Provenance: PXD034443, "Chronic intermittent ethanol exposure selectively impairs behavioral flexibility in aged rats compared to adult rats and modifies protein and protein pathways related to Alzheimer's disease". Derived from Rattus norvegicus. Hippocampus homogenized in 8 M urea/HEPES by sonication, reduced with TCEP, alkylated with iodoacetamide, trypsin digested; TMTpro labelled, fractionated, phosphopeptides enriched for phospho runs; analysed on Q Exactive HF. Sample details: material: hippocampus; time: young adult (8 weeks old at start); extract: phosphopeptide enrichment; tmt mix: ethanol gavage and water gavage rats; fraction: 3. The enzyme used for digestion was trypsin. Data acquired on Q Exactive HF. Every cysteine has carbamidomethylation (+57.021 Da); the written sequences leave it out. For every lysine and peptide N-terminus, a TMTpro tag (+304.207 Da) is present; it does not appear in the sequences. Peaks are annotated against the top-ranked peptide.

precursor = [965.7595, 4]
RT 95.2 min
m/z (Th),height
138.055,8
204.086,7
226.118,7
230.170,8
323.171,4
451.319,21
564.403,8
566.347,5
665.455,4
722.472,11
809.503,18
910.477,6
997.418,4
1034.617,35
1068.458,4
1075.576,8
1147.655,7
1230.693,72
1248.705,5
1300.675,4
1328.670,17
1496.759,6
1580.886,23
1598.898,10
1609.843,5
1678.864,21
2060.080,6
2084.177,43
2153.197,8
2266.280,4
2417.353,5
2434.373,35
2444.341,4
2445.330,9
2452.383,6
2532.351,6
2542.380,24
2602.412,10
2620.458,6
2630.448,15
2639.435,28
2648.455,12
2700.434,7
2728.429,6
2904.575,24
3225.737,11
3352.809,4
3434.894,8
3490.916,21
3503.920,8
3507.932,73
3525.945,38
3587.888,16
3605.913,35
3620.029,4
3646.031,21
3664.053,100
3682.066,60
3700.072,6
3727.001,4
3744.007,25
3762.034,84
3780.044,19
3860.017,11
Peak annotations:
* 451.319 = y1
* 564.403 = y2
* 665.455 = y3
* 722.472 = y4
* 809.503 = y5
* 1034.617 = y7
* 1147.655 = b7
* 1230.693 = b8-H3PO4
* 1300.675 = a8
* 1328.670 = b8
* 1496.759 = b10
* 1609.843 = b11
* 1678.864 = b12-H3PO4
* 2060.080 = b15-H3PO4
* 2084.177 = y16
* 2153.197 = y17-H3PO4
* 2266.280 = y18-H3PO4
* 2434.373 = y20-H3PO4
* 2532.351 = y20
* 2728.429 = b21-H3PO4
* 3860.017 = parent
Sequence: MNQLLSRT[+79.9663]PALS[+79.9663]PQRPLTTQQPQSGTLK
Probability correct: 0.85
Next best: other (prob. 0.15)
Modified residues: phosphorylation on T8 and phosphorylation on S12; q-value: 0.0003; Source protein: Synapsin-2 (Syn2, Q63537); Organism: Rattus norvegicus; Residues the ladder does not order: M1-R7, P9-A10, P13-Q21, P22-Q23